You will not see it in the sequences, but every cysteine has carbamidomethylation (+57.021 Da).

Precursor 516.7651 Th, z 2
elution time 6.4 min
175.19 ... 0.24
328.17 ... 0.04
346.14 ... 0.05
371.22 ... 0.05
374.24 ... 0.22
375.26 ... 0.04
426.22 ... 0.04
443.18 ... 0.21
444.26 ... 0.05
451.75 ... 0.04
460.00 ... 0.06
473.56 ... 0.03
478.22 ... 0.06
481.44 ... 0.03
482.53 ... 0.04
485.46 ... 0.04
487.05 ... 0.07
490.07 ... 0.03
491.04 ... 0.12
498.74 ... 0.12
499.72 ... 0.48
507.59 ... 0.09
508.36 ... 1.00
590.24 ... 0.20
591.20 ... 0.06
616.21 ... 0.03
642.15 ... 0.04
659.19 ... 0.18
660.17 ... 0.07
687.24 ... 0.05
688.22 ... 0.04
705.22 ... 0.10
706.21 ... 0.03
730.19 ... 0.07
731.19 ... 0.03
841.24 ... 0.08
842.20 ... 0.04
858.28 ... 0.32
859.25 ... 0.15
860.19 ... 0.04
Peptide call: NGRDSEAKR
Confidence: 99%
Molecular formula: C39H69N17O16; Theoretical neutral mass: 1031.5108 Da; Error: +4.7 ppm; Explained intensity: 50%; Bond coverage: 5 of 8; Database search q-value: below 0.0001; Organism: Escherichia coli; Measured neutral mass: 1031.516 Da
Assignments:
175.19 y1
328.17 b3
374.24 y3
375.26 y3 isotope
426.22 b4-NH3
443.18 b4
444.26 b4 isotope
507.59 p-H2O²⁺
590.24 y5
591.20 y5 isotope
642.15 b6-NH3
659.19 b6
660.17 b6 isotope
687.24 y6-H2O
705.22 y6
706.21 y6 isotope
730.19 b7
731.19 b7 isotope
841.24 b8-NH3
842.20 b8-NH3 isotope
858.28 b8
859.25 b8 isotope

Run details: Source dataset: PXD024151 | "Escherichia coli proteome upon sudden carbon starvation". Sample species: Escherichia coli. Recorded for this sample: material: cells. Proteins were subjected to digestion with trypsin. Instrument and fragmentation method: LTQ Orbitrap Elite, CID. Fragment tolerance: 0.5 m/z.